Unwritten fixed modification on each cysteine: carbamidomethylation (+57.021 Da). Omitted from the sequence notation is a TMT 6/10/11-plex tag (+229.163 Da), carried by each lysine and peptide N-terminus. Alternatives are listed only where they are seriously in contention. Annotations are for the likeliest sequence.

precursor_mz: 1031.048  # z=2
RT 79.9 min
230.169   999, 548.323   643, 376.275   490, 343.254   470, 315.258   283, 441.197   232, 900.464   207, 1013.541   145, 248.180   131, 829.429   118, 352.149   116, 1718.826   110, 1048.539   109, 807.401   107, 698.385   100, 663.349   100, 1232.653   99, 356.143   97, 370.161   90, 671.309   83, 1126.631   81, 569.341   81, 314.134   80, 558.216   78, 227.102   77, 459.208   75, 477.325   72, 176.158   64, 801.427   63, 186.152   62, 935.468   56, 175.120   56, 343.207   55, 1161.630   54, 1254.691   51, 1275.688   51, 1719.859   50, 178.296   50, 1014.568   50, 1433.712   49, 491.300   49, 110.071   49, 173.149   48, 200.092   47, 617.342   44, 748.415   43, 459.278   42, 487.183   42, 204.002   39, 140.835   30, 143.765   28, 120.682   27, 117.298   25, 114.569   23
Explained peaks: 227.102 = internal PE, 230.169 = intact tag, 315.258 = a1, 343.254 = b1, 356.143 = internal PEE, 376.275 = y1, 487.183 = internal PEEM, 491.300 = y2, 548.323 = y3, 558.216 = internal PEEMA, 569.341 = b3, 663.349 = y4, 698.385 = b4, 807.401 = y6, 829.429 = b5, 900.464 = b6, 935.468 = y7, 1013.541 = b7, 1048.539 = y8, 1126.631 = b8, 1161.630 = y9, 1232.653 = y10, 1254.691 = b9, 1718.826 = y14
Assignment: LPEEMALLQGSN[Deamidated]GDK (0.99)
Mods: deamidation on N12; Theoretical neutral mass: 2060.0866 Da; Matched intensity: 71%; Cleavages seen: 12 of 14; From protein: Cell surface glycoprotein MUC18 (Mcam, Q8R2Y2); Position in protein: 619-633; Order not shown by the fragments: P2-E3, G10-S11

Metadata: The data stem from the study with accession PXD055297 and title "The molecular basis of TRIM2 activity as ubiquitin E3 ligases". Species in the dataset: Homo sapiens and Mus musculus. Conditions of this sample: method: TMT isobaric labelling, high pH reversed-phase fractionation, nanoLC-MS/MS DDA; fraction: fraction 11. Digestion enzyme: trypsin. Fragmentation was carried out by HCD.